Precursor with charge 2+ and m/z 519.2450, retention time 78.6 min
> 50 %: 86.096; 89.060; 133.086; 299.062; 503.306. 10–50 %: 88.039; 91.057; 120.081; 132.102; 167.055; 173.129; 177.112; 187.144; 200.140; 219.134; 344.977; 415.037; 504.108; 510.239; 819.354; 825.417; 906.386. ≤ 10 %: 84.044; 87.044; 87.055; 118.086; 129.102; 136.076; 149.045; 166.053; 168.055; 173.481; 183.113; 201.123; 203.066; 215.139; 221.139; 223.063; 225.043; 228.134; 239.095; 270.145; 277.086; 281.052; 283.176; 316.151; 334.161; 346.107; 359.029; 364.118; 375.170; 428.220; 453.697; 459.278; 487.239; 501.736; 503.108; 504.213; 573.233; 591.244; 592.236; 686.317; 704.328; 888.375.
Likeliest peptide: NLM(ox)ESLDSL
Match confidence: near certain, 99%
Next best: -
Modified residues: oxidation on M3
Molecular formula: C42H72N10O18S
Precursor mass error: +0.7 ppm
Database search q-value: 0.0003
Species: Homo sapiens
Labelled peaks:
| m/z | ion |
|---|---|
| 132.102 | y1 |
| 219.134 | y2 |
| 334.161 | y3 |
| 228.134 | b2 |
| 375.170 | b3 |
| 504.213 | b4 |
| 591.244 | b5 |
| 704.328 | b6 |
| 819.354 | b7 |
| 906.386 | b8 |
| 201.123 | y2-H2O |
| 316.151 | y3-H2O |
| 573.233 | b5-H2O |
| 686.317 | b6-H2O |
| 888.375 | b8-H2O |
| 87.055 | a1 |
| 200.140 | a2 |
| 510.239 | p-H2O++ |
| 346.107 | internal M(ox)ES-H2O |
| 364.118 | internal M(ox)ES |
| 84.044 | immonium E-H2O |
| 86.096 | immonium L/I |
| 88.039 | immonium D |

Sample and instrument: Species of origin: Homo sapiens. Experimental condition: run type: fraction series; strain: SK-N-MC expressing HLA-A*02:01; material: cells; health: Ewing sarcoma; treatment: interferon gamma; dose: 100 IU/mL; time: 24 h; extract: HLA class I peptides (bb7.2 immunoprecipitation); fraction: 2. Digestion protocol: none (no protease). Acquisition details: instrument Orbitrap Fusion, fragmentation HCD.